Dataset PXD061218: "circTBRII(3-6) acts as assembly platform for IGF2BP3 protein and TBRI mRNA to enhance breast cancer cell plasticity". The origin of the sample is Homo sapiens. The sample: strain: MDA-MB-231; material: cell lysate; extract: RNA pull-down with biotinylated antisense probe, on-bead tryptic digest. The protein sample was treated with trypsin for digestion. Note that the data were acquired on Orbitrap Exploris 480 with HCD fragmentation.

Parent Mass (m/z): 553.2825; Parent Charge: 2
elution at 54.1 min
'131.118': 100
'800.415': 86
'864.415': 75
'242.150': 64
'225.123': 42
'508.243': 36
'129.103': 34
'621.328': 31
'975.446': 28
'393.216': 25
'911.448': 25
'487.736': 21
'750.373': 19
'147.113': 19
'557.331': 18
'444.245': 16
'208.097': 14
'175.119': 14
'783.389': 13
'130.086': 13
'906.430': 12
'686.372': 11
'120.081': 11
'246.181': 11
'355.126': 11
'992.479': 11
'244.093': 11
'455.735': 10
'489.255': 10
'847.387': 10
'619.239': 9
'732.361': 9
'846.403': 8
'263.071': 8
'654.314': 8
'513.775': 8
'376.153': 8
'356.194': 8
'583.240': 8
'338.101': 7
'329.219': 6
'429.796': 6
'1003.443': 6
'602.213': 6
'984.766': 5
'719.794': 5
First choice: LQNELDM(+15.99)VK
Probability: 99%
Elemental formula: C46H80N12O17S; Mass error: +1.8 ppm; Intensity explained: 68%; Protein match: DNA ligase 3 (LIG3, P49916); Position in protein: 741-749; Measured neutral mass: 1104.550 Da
Labelled peaks:
'131.118': 100 unassigned
'800.415': 86 y7-64
'864.415': 75 y7
'242.150': 64 b2
'225.123': 42 b2-17
'508.243': 36 y4
'129.103': 34 y1-18
'621.328': 31 y5
'975.446': 28 y8-17
'393.216': 25 y3
'911.448': 25 unassigned
'487.736': 21 y8-18^2
'750.373': 19 y6
'147.113': 19 y1
'557.331': 18 y5-64
'444.245': 16 y4-64
'208.097': 14 unassigned
'175.119': 14 unassigned
'783.389': 13 unassigned
'130.086': 13 y1-17
'906.430': 12 unassigned
'686.372': 11 y6-64
'120.081': 11 unassigned
'246.181': 11 y2
'355.126': 11 unassigned
'992.479': 11 y8
'244.093': 11 internal NE
'455.735': 10 unassigned
'489.255': 10 unassigned
'847.387': 10 y7-17
'619.239': 9 unassigned
'732.361': 9 y6-18
'846.403': 8 y7-18
'263.071': 8 internal DM(+15.99)
'654.314': 8 unassigned
'513.775': 8 unassigned
'376.153': 8 internal LDM(+15.99)
'356.194': 8 b3
'583.240': 8 unassigned
'338.101': 7 unassigned
'329.219': 6 y3-64
'429.796': 6 unassigned
'1003.443': 6 unassigned
'602.213': 6 unassigned
'984.766': 5 unassigned
'719.794': 5 unassigned